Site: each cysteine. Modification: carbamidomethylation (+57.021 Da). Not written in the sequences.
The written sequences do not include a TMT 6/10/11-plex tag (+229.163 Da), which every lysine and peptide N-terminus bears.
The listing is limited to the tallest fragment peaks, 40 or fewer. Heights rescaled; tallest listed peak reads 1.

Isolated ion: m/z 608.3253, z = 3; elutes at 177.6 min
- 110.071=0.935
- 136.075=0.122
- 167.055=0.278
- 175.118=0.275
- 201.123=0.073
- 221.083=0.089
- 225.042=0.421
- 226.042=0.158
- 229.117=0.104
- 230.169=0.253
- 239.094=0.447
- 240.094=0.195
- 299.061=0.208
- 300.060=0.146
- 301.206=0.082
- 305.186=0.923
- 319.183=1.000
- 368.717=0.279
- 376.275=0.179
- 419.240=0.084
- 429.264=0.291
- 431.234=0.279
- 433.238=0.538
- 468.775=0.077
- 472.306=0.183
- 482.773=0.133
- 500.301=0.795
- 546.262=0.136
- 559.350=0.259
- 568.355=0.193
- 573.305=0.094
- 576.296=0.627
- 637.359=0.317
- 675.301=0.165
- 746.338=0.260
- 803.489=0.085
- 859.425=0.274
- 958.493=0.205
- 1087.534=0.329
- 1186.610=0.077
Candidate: AQAHVEVLAEDQQR
P(correct): 99%
Other possibilities: nothing close
Modifications: only the fixed ones | Chemical formula: C74[13C]4H128N23[15N]O26 | Calculated monoisotopic mass: 1821.9536 Da | Error: +0.2 ppm | Matched intensity: 60% | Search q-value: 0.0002 | Source protein: Prefoldin subunit 4 (CHLRE_16g671750v5, A0A2K3CVP3) | Position in protein: 4-17 | Protein's organism: Chlamydomonas reinhardtii | Residues whose order the peaks leave open: none
Assigned peaks: b(4)^2 319.18, Imm-H 110.07, b(3) 500.30, b(6)^2 433.24, y(9) 1087.53, b(4) 637.36, b(2) 429.26, y(3) 431.23, b(5)^2 368.72, y(1) 175.12, y(7) 859.43, y(6) 746.34, intact tag 230.17, y(8) 958.49, a(3) 472.31, y(5) 675.30, y(4) 546.26, b(7)^2 482.77, internal-VE 229.12, b(1) 301.21, y(10) 1186.61, internal-VE-CO 201.12

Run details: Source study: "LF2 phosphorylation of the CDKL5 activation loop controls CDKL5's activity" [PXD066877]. The sample was taken from Chlamydomonas reinhardtii. Digestion protease: trypsin. The fragmentation method was HCD.